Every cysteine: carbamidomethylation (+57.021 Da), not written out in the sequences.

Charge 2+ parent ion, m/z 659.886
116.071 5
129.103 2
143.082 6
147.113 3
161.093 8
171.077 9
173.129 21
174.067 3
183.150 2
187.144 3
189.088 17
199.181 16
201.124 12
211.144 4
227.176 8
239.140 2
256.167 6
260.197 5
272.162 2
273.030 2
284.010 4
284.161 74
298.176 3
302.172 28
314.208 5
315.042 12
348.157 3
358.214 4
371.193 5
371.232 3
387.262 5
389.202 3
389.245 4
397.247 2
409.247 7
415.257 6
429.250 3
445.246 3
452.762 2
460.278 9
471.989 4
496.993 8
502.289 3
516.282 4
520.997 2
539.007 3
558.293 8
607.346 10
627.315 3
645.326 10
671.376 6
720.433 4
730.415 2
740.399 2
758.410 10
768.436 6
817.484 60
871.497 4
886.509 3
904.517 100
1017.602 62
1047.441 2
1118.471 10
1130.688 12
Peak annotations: 147.113 (y1), 260.197 (y2), 389.245 (y3), 460.278 (y4), 607.346 (y5), 720.433 (y6), 817.484 (y7), 409.247 (y7(2+)), 904.517 (y8), 452.762 (y8(2+)), 1017.602 (y9), 1130.688 (y10), 189.088 (b2), 302.172 (b3), 415.257 (b4), 502.289 (b5), 129.103 (y1-H2O), 371.232 (y3-H2O), 886.509 (y8-H2O), 171.077 (b2-H2O), 284.161 (b3-H2O), 397.247 (b4-H2O), 161.093 (a2), 387.262 (a4), 173.129 (int. IS-CO), 183.150 (int. PL-CO), 199.181 (int. II-CO), 201.124 (int. IS), 211.144 (int. PL), 227.176 (int. II), 298.176 (int. ISP), 314.208 (int. IIS), 348.157 (int. FAE), 358.214 (int. PLF), 429.250 (int. PLFA), 445.246 (int. SPLF), 558.293 (int. PLFAE), 671.376 (int. PLFAEL)
ID: STIISPLFAELK (99%)
Share of listed intensity explained: 81%
Cleavages seen: 10 of 11
Species: Homo sapiens
Observed mass: 1317.757 Da
Order taken from the database: S1-T2

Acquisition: The sample derives from Homo sapiens. Peptides were fragmented with HCD.